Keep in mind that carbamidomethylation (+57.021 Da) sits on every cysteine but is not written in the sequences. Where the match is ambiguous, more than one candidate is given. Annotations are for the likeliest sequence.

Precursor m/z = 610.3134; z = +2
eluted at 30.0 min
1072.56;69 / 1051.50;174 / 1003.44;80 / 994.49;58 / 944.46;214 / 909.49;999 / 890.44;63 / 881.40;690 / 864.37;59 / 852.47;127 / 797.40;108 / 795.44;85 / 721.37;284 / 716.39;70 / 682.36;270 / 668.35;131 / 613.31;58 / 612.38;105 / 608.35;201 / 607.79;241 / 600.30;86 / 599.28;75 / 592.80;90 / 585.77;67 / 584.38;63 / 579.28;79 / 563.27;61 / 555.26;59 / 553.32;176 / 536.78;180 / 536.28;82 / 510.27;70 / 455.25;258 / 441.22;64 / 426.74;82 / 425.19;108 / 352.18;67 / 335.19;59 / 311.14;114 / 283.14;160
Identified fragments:
553.32: y4
682.36: y5 +E
795.44: y6 +I
852.47: y7 +G
426.74: y7^2
909.49: y8 +G
455.25: y8^2
1072.56: y9 +Y
536.78: y9^2
311.14: b2 +FY
425.19: b4 +GG
283.14: a2
Sequences that fit: {"FYGGIEHQLR": "99%"}
Mods: none
Precursor error: -1.9 ppm
Bond coverage: 6 of 9
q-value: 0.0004
Termini: one end was not made by the enzyme
Residues the ladder does not order: H7-R10

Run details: The origin of the sample is Arabidopsis thaliana. Digestion enzyme: trypsin. Source instrument: maXis.